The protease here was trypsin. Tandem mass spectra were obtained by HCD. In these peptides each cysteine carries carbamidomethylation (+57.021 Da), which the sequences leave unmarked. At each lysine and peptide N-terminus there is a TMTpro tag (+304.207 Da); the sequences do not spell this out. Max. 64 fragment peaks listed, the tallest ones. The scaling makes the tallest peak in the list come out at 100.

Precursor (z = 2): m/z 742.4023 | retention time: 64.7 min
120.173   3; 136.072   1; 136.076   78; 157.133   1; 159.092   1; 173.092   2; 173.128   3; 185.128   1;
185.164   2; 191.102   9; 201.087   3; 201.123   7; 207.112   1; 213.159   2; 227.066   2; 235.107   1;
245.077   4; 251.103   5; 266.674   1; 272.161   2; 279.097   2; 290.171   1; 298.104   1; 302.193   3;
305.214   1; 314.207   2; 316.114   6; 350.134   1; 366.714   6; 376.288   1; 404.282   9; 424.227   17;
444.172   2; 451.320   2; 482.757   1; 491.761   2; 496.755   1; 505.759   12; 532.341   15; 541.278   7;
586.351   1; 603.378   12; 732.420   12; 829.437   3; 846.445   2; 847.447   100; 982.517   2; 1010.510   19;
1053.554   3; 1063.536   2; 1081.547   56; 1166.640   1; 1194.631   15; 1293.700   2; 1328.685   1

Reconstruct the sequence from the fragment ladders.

The precursor ion at m/z 742.4023 carries charge 2+, so its neutral mass is 1482.790 Da.

From a start of one proton (1.007), the b ions read from the N-terminal end:
b1 404.282: +403.275 = V with the terminal +304.21
b2 532.341: +128.059 = Q
b3 603.378: +71.037 = A
b4 732.420: +129.042 = E
b5 847.447: +115.027 = D
b6 1010.510: +163.063 = Y
b7 1081.547: +71.037 = A
b8 1194.631: +113.084 = L/I
b9 1293.700: +99.069 = V
(MH+ - H2O) less the final b ion: 172.09 = a mass that would fit A + T

Combined: VQAEDYALV[172.09]. These steps give only the mass of each gap. Read L as L or I.

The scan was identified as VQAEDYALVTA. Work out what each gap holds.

172.09: TA, 172.085 by calculation
Total: 1482.789 Da calculated, 1482.790 Da from the precursor.

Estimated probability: 99%
Identified fragments: 191.102 = y2 | 290.171 = y3 | 404.282 = b1 | 532.341 = b2 | 603.378 = b3 | 732.420 = b4 | 847.447 = b5 | 1010.510 = b6 | 1081.547 = b7 | 1194.631 = b8 | 1293.700 = b9 | 173.092 = y2-H2O | 272.161 = y3-H2O | 586.351 = b3-NH3 | 829.437 = b5-H2O | 1063.536 = b7-H2O | 376.288 = a1 | 982.517 = a6 | 1053.554 = a7 | 1166.640 = a8 | 157.133 = int. AL-CO | 173.128 = int. VT-CO | 185.128 = int. AL | 185.164 = int. LV-CO | 201.087 = int. AE | 201.123 = int. VT | 207.112 = int. YA-CO | 213.159 = int. LV | 227.066 = int. ED-H2O | 235.107 = int. YA | 245.077 = int. ED | 251.103 = int. DY-CO | 279.097 = int. DY | 298.104 = int. AED-H2O | 314.207 = int. LVT | 316.114 = int. AED | 350.134 = int. DYA | 444.172 = int. QAED | 136.076 = imm(Y) | 305.214 = cleaved tag